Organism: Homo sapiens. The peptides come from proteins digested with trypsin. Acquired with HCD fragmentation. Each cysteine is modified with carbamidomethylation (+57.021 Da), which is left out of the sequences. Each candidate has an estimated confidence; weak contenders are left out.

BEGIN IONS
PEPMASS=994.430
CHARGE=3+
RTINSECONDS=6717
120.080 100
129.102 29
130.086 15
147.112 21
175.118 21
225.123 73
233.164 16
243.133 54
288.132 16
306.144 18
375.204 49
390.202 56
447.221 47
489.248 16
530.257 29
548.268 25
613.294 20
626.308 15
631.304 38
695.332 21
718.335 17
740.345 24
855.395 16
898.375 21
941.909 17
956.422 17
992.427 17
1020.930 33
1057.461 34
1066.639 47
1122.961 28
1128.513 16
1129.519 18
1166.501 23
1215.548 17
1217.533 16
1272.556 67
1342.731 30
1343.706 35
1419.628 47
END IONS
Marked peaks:
mz,ion
120.080,imm F
129.102,y1-18
130.086,y1-17
147.112,y1
288.132,FGT-18 internal
306.144,FGT internal
375.204,y3
489.248,y4
626.308,y5
740.345,y6
898.375,y17^2
941.909,y18^2
956.422,y8
992.427,y19^2
1020.930,y20^2
1057.461,y9
1128.513,y10
1129.519,y10 M+1
1166.501,y23^2
1215.548,y11
1272.556,y12
1419.628,y13
Match: [Carbamyl]-SLFGTTSGFGTSGTSMFGSATTDNHNPMK
Certainty: fairly confident
Modifications: carbamylation on the N-terminus; Chemical formula: C125H189N35O46S2; Intensity explained: 52%; Cleavages seen: 16 of 28; Organism: Homo sapiens; Order taken from the database: S1-T6, S7-F9, G13-M16, T22-D23, P27-M28